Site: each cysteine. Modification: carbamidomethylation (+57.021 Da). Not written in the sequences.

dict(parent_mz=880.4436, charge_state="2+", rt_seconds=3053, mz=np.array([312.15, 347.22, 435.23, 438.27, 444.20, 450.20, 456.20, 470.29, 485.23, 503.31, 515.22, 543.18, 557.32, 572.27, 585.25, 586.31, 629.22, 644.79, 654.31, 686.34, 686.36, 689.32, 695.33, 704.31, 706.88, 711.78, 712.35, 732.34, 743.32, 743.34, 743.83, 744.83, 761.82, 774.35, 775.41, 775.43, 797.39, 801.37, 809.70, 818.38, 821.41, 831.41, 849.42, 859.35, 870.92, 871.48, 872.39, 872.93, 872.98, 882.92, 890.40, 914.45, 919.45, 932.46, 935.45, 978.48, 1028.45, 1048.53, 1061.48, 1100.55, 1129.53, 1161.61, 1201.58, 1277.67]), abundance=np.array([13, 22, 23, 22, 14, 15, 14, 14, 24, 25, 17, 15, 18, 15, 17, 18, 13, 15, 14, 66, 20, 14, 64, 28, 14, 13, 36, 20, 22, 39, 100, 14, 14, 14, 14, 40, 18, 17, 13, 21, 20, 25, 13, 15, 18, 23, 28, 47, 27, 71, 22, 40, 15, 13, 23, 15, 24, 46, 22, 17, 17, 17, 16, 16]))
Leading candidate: ENLQNLLCGSGAGVISK
Confidence in the match: 85%
Modified residues: only the fixed ones | Precursor mass error: -11.8 ppm | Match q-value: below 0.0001 | Measured neutral mass: 1758.873 Da | Specificity: one end was not made by the enzyme
Interpreted peaks:
347.22 → y3 +ISK
503.31 → y5 +GV
775.43 → y9
935.45 → y10 +C
1048.53 → y11 +L
1161.61 → y12 +L
485.23 → b4
712.35 → b6 +NL
1129.53 → b10
557.32 → y6-NH3
695.33 → b6-NH3

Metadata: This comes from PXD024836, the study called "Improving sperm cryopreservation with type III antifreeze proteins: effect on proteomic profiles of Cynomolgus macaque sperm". Conditions of this sample: organism: Macaca fascicularis; material: sperm. The protease used was trypsin. Instrument: timsTOF Pro.